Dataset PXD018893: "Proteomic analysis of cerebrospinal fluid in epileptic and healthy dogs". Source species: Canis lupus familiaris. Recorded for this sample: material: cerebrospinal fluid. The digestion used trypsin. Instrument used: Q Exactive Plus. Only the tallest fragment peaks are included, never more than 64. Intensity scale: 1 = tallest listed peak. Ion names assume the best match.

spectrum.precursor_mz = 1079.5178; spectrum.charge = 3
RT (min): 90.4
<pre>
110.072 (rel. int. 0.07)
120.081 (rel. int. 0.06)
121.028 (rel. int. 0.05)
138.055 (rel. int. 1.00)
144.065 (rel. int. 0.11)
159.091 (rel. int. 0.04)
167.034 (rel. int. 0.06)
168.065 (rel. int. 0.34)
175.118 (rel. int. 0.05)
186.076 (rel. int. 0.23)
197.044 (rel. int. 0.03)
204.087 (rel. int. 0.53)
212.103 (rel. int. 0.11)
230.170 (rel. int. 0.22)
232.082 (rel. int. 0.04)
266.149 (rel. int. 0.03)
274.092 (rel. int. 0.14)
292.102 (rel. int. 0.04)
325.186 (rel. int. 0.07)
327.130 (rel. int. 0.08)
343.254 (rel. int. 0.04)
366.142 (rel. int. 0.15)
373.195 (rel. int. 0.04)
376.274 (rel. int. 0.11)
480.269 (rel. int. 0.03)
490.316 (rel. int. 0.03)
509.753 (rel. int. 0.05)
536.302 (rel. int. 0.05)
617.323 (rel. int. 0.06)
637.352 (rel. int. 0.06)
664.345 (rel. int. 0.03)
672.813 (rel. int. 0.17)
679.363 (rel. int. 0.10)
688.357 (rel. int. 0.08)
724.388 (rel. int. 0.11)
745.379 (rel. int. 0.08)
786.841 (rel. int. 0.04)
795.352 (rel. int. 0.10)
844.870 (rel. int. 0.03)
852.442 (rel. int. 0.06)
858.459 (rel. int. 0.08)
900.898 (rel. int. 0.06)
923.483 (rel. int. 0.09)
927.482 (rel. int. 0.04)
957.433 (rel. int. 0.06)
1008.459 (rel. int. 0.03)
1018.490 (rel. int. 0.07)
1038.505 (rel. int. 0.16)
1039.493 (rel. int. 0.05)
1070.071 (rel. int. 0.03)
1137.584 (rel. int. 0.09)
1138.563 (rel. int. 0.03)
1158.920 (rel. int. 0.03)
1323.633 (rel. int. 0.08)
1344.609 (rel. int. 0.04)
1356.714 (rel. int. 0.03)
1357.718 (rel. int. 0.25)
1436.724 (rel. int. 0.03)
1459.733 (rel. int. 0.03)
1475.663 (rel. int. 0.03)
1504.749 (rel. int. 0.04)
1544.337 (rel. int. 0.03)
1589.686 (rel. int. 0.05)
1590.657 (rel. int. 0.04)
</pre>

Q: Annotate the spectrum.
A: 376.274 -> y1; 536.302 -> y2; 637.352 -> y3; 724.388 -> y4; 852.442 -> y5; 923.483 -> y6; 1038.505 -> y7; 1137.584 -> y8; 1323.633 -> y9; 1436.724 -> y10; 480.269 -> b2; 617.323 -> b3; 688.357 -> b4; 745.379 -> b5; 373.195 -> b5 2+; 858.459 -> b6; 1018.490 -> b7; 509.753 -> b7 2+; 1344.609 -> b10; 672.813 -> b10 2+; 1475.663 -> b11; 1589.686 -> b12; 795.352 -> b12 2+; 900.898 -> b14 2+; 957.433 -> b15 2+; 786.841 -> b12-NH3 2+; 325.186 -> PNL internal; 327.130 -> PND internal; 110.072 -> immonium H; 159.091 -> immonium W; 230.170 -> whole tag

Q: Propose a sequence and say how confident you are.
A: (tmt)-YSHAGIC(cam)PNDMNPNLWVDAQSTC(cam)K(tmt) (prob. 99%)

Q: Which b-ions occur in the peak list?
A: b2, b3, b4, b5, b6, b7, b10, b11, b12, b14 and b15.

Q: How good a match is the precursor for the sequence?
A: By calculation the m/z is 1079.5158, which means an error of +1.9 ppm.

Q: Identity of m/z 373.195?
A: Assignment for m/z 373.195: b5 2+, i.e. the first 5 residues (YSHAG), charge 2+.

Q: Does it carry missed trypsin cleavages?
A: No missed sites.